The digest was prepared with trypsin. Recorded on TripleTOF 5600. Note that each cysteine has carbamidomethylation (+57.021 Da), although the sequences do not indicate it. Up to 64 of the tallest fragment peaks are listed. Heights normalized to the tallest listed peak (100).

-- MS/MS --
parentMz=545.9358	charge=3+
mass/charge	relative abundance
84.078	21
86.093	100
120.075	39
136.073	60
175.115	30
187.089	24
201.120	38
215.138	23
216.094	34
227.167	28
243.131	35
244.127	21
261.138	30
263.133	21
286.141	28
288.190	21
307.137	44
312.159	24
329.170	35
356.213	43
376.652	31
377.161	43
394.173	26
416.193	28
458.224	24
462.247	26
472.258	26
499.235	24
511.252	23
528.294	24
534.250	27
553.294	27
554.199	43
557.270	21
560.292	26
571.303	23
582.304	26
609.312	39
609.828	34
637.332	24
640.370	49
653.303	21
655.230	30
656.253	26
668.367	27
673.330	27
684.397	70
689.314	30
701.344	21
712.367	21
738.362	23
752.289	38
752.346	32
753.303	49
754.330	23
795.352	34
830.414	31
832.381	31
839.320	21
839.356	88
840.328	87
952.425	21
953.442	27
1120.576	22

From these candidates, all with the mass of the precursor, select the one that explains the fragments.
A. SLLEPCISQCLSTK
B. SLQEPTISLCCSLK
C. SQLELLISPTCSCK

SQLELLISPTCSCK, choice C.

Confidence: almost certain
Annotation:
y2 +CK 307.137
y3 +S 394.173
y4 +C 554.199
y6 +PT 752.289
y6++ 376.652
y7 +S 839.320
y8 +I 952.425
b2 +SQ 216.094
b4 +LE 458.224
b5 +L 571.303
b6 +L 684.397
b3-NH3 312.159
b5-H2O 553.294